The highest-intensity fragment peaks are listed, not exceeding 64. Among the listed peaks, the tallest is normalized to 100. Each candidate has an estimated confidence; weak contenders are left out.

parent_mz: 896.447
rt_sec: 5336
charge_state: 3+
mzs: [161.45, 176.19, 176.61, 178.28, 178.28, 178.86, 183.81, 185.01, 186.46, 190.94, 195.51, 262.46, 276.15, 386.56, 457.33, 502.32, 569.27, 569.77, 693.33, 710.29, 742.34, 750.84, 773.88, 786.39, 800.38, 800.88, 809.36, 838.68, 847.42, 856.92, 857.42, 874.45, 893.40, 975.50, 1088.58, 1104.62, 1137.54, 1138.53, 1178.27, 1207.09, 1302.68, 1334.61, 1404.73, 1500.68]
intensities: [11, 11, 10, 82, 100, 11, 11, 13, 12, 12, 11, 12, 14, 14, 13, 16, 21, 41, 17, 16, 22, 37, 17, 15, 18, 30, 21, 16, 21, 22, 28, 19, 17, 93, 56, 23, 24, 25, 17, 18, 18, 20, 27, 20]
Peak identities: 276.15: y2, 502.32: y4, 874.45: y7, 975.50: y8, 1088.58: y9, 1302.68: y11, 710.29: b6, 809.36: b7, 1137.54: b10, 569.27: b10++, 693.33: b12++, 1500.68: b13, 750.84: b13++, 800.38: b14++, 856.92: b15++, 857.42: y7-NH3, 742.34: b13-NH3++, 800.88: b14++ M+1, 1138.53: b10 M+1
Possible peptides:
#1 RDSFGM[Oxidation]VTNLFTDVITNEELLEK - probable, 90%
PTMs: oxidation on M6 | Elemental formula: C117H187N29O41S | Intensity explained: 48% | Cleavages seen: 10 of 22 | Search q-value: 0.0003 | Taxon: Bacillus subtilis

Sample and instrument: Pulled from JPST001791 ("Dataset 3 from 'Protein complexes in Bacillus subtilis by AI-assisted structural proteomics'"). The sample was obtained from Bacillus subtilis subsp. subtilis str. 168. Recorded for this sample: strain: 168; material: cells, soluble proteome; treatment: in-cell crosslinking with DSSO; extract: crosslinked peptides enriched by cation exchange and size exclusion chromatography. Enzyme used for proteolysis: trypsin. Data were collected on Orbitrap Fusion Lumos.